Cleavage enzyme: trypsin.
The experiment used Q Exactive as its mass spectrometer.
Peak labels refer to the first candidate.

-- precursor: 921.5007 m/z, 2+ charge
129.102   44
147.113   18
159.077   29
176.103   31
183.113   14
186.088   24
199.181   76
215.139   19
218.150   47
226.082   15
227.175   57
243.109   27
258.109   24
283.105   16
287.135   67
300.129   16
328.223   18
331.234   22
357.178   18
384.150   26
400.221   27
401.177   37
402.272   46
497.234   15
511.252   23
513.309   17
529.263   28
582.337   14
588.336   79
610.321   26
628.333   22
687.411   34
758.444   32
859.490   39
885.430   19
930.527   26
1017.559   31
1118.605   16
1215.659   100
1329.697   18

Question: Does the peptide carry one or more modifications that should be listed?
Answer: No, none.

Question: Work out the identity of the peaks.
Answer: 147.113: y1 +K, 218.150: y2 +A, 331.234: y3 +I, 402.272: y4 +A, 588.336: y6 +GE, 687.411: y7 +V, 758.444: y8 +A, 859.490: y9 +T, 930.527: y10 +A, 1017.559: y11 +S, 1118.605: y12 +T, 1215.659: y13 +P, 1329.697: y14 +N, 227.175: b2 +LI, 328.223: b3 +T, 513.309: b5 +GQ, 129.102: y1-H2O, 610.321: b6-NH3, 199.181: a2, 159.077: internal TG, 186.088: internal GQ, 215.139: internal IT, 243.109: internal QN, 258.109: internal GEA, 287.135: internal TGQ, 300.129: internal GQN, 357.178: internal PTSA, 400.221: internal ITGQ, 401.177: internal TGQN, 529.263: internal PTSATA

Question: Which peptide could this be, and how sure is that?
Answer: LITGQNPTSATAVGEAIAK
Match probability: 0.99

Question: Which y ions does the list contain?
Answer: y1, y2, y3, y4, y6, y7, y8, y9, y10, y11, y12, y13 and y14.

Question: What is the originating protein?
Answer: D-lactate dehydratase (AA0117_g10243, A0A177DJG2, Alternaria alternata), residues 207 to 225.